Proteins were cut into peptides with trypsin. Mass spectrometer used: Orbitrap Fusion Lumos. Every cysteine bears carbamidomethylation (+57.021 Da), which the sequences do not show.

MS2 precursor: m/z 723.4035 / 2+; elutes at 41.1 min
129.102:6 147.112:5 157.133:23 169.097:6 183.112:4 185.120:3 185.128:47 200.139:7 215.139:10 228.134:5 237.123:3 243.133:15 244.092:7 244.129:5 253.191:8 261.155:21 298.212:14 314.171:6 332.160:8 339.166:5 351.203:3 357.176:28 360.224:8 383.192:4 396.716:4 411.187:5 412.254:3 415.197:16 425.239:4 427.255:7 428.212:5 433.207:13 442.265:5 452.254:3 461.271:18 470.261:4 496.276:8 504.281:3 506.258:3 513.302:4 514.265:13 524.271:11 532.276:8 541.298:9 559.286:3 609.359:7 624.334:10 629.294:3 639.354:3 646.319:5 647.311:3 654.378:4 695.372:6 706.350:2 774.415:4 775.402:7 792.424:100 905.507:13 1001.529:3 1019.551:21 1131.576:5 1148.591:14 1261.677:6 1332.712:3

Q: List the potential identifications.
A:
- LALENLPAYTVNK	confident, 99%

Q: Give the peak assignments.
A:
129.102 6 y1-H2O
147.112 5 y1
157.133 23 a2
169.097 6 PA internal
183.112 4 ?
185.120 3 ?
185.128 47 b2
200.139 7 NL-CO internal
215.139 10 LE-CO internal
228.134 5 NL internal
237.123 3 ?
243.133 15 LE internal
244.092 7 EN internal
244.129 5 y2-NH3
253.191 8 ?
261.155 21 y2
298.212 14 b3
314.171 6 ALE internal
332.160 8 PAY internal
339.166 5 LEN-H2O internal
351.203 3 ?
357.176 28 LEN internal
360.224 8 y3
383.192 4 ?
396.716 4 y7^2
411.187 5 ?
412.254 3 ?
415.197 16 ?
425.239 4 ?
427.255 7 b4
428.212 5 ALEN internal
433.207 13 PAYT internal
442.265 5 ?
452.254 3 ?
461.271 18 y4
470.261 4 LENL internal
496.276 8 ?
504.281 3 ?
506.258 3 ?
513.302 4 a5
514.265 13 ?
524.271 11 b5-NH3
532.276 8 PAYTV internal
541.298 9 b5
559.286 3 ?
609.359 7 ?
624.334 10 y5
629.294 3 ?
639.354 3 ?
646.319 5 PAYTVN internal
647.311 3 ?
654.378 4 b6
695.372 6 y6
706.350 2 ?
774.415 4 y7-H2O
775.402 7 y7-NH3
792.424 100 y7
905.507 13 y8
1001.529 3 ?
1019.551 21 y9
1131.576 5 y10-NH3
1148.591 14 y10
1261.677 6 y11
1332.712 3 y12

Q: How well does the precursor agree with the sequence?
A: m/z (calc) = 723.4036; error = -0.1 ppm.

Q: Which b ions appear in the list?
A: b2, b3, b4, b5 and b6.

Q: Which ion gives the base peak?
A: The signal at m/z 792.424 corresponds to y7, namely the last 7 residues (PAYTVNK), charge 1+.

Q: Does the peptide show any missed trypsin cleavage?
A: No site was missed.